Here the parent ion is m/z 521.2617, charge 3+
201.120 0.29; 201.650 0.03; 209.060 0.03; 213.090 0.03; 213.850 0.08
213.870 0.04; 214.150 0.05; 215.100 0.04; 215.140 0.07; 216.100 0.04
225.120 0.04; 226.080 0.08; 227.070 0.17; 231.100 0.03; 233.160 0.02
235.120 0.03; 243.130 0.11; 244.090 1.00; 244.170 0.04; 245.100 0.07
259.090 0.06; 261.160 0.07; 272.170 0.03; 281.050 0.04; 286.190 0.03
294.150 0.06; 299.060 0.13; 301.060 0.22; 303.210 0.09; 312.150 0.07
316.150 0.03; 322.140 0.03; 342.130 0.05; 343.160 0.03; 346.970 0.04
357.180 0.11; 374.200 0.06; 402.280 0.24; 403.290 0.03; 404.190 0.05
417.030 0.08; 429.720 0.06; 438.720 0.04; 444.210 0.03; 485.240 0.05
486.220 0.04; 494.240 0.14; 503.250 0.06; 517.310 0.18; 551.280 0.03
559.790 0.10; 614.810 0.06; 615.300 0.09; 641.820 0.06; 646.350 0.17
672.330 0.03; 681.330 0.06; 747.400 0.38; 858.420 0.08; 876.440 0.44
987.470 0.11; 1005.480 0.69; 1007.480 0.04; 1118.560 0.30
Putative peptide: TVDQIEETEDVKR [high, 99%]
Modifications: none; Chemical formula: C64H108N18O27; Calculated monoisotopic mass: 1560.7631 Da; Matched intensity: 70%; Bonds covered: 10 of 12; From protein: Epiplakin 1 (Eppk1, A0A8I6AHY5); Termini: one end was not made by the enzyme
Identified fragments: 201.12 = b2; 215.10 = int. VD; 244.09 = int. DQ; 259.09 = int. EE; 286.19 = y2-NH3; 303.21 = y2; 316.15 = b3; 343.16 = int. VDQ; 374.20 = y6++; 402.28 = y3; 429.72 = y7-H2O++; 438.72 = y7++; 444.21 = b4; 486.22 = int. DQIE; 494.24 = y8-H2O++; 503.25 = y8++; 517.31 = y4; 551.28 = y9-NH3++; 559.79 = y9++; 614.81 = y10-H2O++; 615.30 = y10-NH3++; 646.35 = y5; 672.33 = y11-H2O++; 681.33 = y11++; 747.40 = y6; 858.42 = y7-H2O; 876.44 = y7; 987.47 = y8-H2O; 1005.48 = y8; 1118.56 = y9

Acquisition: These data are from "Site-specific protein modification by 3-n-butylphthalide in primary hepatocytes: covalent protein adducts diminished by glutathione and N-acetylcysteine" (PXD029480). Sample from Rattus norvegicus. The digest was prepared with trypsin. Instrument of acquisition: Q Exactive HF-X.